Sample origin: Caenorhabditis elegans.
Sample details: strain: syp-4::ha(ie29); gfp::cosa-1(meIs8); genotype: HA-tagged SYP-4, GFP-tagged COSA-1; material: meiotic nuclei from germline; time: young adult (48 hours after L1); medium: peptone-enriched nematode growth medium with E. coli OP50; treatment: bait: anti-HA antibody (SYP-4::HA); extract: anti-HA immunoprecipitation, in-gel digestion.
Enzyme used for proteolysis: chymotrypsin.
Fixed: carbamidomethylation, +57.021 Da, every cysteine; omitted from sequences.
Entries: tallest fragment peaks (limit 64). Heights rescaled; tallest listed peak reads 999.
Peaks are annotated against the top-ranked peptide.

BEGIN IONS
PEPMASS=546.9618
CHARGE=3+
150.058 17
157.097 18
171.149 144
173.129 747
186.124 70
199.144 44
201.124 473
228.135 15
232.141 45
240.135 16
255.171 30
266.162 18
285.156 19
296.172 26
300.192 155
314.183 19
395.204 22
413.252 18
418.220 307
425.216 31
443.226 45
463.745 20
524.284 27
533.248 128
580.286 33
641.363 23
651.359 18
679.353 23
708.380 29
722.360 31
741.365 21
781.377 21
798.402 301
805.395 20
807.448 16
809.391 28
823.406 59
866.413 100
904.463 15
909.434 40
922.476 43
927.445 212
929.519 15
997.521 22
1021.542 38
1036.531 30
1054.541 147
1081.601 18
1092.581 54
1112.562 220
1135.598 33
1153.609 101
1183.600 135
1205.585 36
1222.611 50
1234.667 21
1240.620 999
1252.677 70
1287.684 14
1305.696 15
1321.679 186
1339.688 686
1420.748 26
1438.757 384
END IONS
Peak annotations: y3 +GRW (418.220) | y4 +D (533.248) | y6 +HK (798.402) | y7 +E (927.445) | y9 +GK (1112.562) | y10 +A (1183.600) | y11 +G (1240.620) | y12 +V (1339.688) | y13 +V (1438.757) | b2 +SI (201.124) | b3 +V (300.192) | y6-NH3 (781.377) | y7-H2O (909.434) | y11-H2O (1222.611) | y12-H2O (1321.679) | y13-H2O (1420.748) | a2 (173.129) | internal VG (157.097) | internal VV-CO (171.149) | internal GK (186.124) | internal VV (199.144) | internal VGA (228.135) | internal HK (266.162) | internal VGAG (285.156) | internal GAGK (314.183) | internal KEH (395.204)
Peptide call: SIVVGAGKEHKDGRW
Match confidence: 99%
Mass error: -0.1 ppm
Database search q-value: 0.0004
Termini: one end was not made by the enzyme
Order not shown by the fragments: S1-I2, G7-K8, H10-K11, G13-W15